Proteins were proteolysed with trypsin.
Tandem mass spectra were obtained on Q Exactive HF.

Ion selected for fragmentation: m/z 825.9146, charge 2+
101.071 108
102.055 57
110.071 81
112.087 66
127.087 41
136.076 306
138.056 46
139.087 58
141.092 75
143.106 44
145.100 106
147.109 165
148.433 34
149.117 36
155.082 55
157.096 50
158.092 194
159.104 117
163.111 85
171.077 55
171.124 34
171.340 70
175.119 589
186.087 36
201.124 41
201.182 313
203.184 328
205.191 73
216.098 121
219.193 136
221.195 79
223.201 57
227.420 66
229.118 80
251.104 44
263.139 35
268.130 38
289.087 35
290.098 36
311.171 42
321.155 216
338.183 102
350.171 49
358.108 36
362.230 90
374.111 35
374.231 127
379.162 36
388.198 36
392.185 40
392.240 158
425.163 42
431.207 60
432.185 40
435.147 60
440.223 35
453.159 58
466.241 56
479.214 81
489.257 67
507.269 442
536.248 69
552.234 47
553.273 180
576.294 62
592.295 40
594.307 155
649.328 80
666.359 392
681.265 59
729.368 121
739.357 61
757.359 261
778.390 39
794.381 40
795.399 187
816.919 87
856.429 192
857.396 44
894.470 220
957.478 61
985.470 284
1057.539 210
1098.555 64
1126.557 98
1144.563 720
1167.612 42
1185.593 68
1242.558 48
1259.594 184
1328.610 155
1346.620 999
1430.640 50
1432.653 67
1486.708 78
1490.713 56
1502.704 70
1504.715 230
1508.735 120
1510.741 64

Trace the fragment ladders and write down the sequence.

In neutral form, the 2+ precursor at m/z 825.9146 has a mass of 1649.815 Da.

y ladder as read from the C-terminus, with water plus a proton (19.018) as the base:
y1 175.119: +156.101 = R
y2 338.183: +163.064 = Y
y3 466.241: +128.058 = Q
y4 553.273: +87.032 = S
y5 666.359: +113.086 = L/I
y6 795.399: +129.040 = E
y7 894.470: +99.071 = V
y8 1057.539: +163.069 = Y
y9 1144.563: +87.024 = S
y10 1259.594: +115.031 = D
Last y ion to MH+: 391.23 = S with the terminal +304.21

The b-ion series, read from the N-terminus, with a start of 1.007 (one proton):
b1 392.240: +391.233 = S with the terminal +304.21
b2 507.269: +115.029 = D
b3 594.307: +87.038 = S
b4 757.359: +163.052 = Y
b5 856.429: +99.070 = V
b6 985.470: +129.041 = E
b7 1098.555: +113.085 = L/I
b8 1185.593: +87.038 = S
Delta (MH+ - H2O - last b): 447.22 = residues not identified by this step

matched_peptide = (itraq8)-SDSYVELSQYR; calculated_mass = 1649.820 Da. Caveat: nothing in these steps tells L from I.

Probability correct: 0.99
Fragment matches: y1 = 175.119, y2 = 338.183, y3 = 466.241, y4 = 553.273, y5 = 666.359, y6 = 795.399, y7 = 894.470, y8 = 1057.539, y9 = 1144.563, y10 = 1259.594, b1 = 392.240, b2 = 507.269, b3 = 594.307, b4 = 757.359, b5 = 856.429, b6 = 985.470, b7 = 1098.555, b8 = 1185.593, y1-17 = 158.092, y2-17 = 321.155, y4-17 = 536.248, y5-17 = 649.328, y9-18 = 1126.557, y10-17 = 1242.558, b2-18 = 489.257, b3-18 = 576.294, b4-18 = 739.357, a4 = 729.368, a6 = 957.478, p-18^2 = 816.919, internal LS = 201.124, internal SQ = 216.098, internal VE = 229.118, internal SY = 251.104, internal YV = 263.139, internal SYV = 350.171, internal SQY = 379.162, internal SYVE = 479.214, imm Q = 101.071, imm E = 102.055, imm R-17 = 112.087, imm Y = 136.076